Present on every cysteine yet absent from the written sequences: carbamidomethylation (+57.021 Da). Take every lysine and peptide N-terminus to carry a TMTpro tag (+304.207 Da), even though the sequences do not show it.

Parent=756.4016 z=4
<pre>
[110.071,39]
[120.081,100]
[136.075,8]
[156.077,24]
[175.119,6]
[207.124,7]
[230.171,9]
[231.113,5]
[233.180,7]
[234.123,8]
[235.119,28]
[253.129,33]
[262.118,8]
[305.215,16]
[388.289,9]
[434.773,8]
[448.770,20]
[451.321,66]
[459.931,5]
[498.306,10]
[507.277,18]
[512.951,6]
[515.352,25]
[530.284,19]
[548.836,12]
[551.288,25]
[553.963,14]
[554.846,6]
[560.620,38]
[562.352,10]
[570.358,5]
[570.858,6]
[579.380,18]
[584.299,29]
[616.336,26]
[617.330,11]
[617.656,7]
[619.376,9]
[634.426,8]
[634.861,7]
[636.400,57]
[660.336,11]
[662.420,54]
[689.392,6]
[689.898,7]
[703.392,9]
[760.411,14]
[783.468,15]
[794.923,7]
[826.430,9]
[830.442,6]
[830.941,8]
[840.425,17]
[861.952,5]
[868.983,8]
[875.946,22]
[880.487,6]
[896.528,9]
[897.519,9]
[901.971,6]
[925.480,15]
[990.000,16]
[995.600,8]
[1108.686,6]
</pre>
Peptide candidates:
* PLFPHVLCHNCAVEFNFGQK (confidence 99%)
Chemical formula: C126[13C]14H210N32[15N]4O34S2
Calculated mass: 3021.5603 Da
Error: +5.6 ppm
Explained intensity: 70%
Bond coverage: 17 of 19
Protein: Heterogeneous nuclear ribonucleoprotein U (HNRNPU, Q00839)
Protein positions: 443-462
Organism: Homo sapiens
Observed mass: 3021.577 Da
Residues whose order the peaks leave open: P1-L2, P4-H5
Interpreted peaks: 451.321 y_1, 579.380 y_2, 636.400 y_3, 783.468 y_4, 897.519 y_5, 515.352 b_2, 662.420 b_3, 896.528 b_5, 448.770 b_5++, 995.600 b_6, 498.306 b_6++, 1108.686 b_7, 554.846 b_7++, 634.861 b_8++, 703.392 b_9++, 760.411 b_10++, 507.277 b_10+++, 840.425 b_11++, 560.620 b_11+++, 875.946 b_12++, 584.299 b_12+++, 925.480 b_13++, 990.000 b_14++, 660.336 b_14+++, 562.352 y_2-NH3, 619.376 y_3-NH3, 880.487 y_5-NH3, 634.426 a_3, 207.124 int(PH-CO), 234.123 int(FN-CO), 235.119 int(PH), 262.118 int(FN), 110.071 imm. H, 120.081 imm. F, 305.215 whole tag

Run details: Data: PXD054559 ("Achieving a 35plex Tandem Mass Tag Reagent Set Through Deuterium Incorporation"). In terms of species, the sample is from Homo sapiens. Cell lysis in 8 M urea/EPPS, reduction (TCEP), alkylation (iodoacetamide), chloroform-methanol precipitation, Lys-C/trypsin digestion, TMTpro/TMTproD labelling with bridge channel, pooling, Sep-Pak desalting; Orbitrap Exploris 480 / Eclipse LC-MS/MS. The sample: material: cells. The proteins underwent trypsin digestion. Fragmentation used: HCD.